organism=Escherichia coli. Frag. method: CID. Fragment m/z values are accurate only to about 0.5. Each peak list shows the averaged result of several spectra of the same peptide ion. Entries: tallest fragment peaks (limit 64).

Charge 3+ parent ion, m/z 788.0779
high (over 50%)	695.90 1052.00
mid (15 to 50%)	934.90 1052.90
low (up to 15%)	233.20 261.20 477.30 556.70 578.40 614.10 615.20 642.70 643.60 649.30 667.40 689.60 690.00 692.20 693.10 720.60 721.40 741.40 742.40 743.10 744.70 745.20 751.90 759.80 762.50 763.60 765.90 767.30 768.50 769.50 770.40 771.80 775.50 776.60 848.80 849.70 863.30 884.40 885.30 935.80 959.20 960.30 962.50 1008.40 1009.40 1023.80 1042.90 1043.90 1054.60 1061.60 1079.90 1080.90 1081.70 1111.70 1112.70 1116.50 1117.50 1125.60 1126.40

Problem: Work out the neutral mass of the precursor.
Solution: Subtract 1.00728 from the m/z and multiply the result by 3: 2361.212 Da.

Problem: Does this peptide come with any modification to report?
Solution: No.

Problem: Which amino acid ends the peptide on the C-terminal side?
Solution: Lysine, written K.

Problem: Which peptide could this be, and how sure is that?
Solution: IFSFTALTVVGDGNGRVGFGYGK (prob. 99%)

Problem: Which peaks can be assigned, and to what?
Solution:
- 261.20: b2
- 614.10: y12++
- 642.70: y13++
- 692.20: y14++
- 741.40: y15++
- 762.50: b7-H2O
- 763.60: b7-H2O iso1
- 848.80: y17++
- 884.40: y18++
- 934.90: y19++
- 1008.40: y20++
- 1042.90: y21-H2O++ or y21-NH3++
- 1052.00: y21++

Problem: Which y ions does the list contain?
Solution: y12, y13, y14, y15, y17, y18, y19, y20 and y21.